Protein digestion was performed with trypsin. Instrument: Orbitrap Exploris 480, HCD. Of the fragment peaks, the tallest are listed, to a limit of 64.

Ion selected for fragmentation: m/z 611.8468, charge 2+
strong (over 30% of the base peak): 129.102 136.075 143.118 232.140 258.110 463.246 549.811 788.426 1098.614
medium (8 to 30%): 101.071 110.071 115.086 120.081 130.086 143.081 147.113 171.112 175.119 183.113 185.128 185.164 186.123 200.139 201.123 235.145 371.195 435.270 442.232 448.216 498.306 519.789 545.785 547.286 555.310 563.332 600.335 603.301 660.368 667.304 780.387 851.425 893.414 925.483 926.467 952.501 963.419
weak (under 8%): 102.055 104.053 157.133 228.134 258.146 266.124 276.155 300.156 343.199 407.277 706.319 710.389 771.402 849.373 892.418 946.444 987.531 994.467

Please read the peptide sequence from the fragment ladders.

In neutral form, the 2+ precursor at m/z 611.8468 has a mass of 1221.679 Da.

y-ion ladder, read starting at the C-terminus, from H2O plus a proton (19.018):
y1 175.119: +156.101 = R
y2 232.140: +57.021 = G
y4 448.216: +216.076 = possibly D + T, or E + S (order not shown)
y5 547.286: +99.070 = V
y6 660.368: +113.082 = L/I
y7 788.426: +128.058 = Q
y8 925.483: +137.057 = H
From the final y ion to the whole peptide (MH+): 297.20 = a stretch of undetermined residues

b series, read from the N-terminus, beginning at a proton (1.007):
b2 185.128: +184.121 = possibly A + L/I (order not shown)
b4 435.270: +250.142 = possibly H + L/I (order not shown)
b5 563.332: +128.062 = Q

From b 185.128, y 925.483 and the neutral mass: 113.08 = L/I

Sequence with mass gaps: [gap 184.121]LHQLV[gap 216.076]GR. L stands for leucine or isoleucine, which have the same mass.

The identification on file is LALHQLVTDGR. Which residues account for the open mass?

184.121 = LA (calculated 184.121)
216.076 = TD (calculated 216.075)
The peptide's calculated mass is 1221.683 Da.

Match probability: 0.99
Fragment ions: 175.119 -> y1 +R; 232.140 -> y2 +G; 448.216 -> y4 +TD; 547.286 -> y5 +V; 660.368 -> y6 +L; 788.426 -> y7 +Q; 925.483 -> y8 +H; 463.246 -> y8^2; 519.789 -> y9^2 +L; 555.310 -> y10^2 +A; 185.128 -> b2 +LA; 435.270 -> b4 +LH; 563.332 -> b5 +Q; 771.402 -> y7-NH3; 157.133 -> a2; 407.277 -> a4; 101.071 -> imm(Q); 110.071 -> imm(H)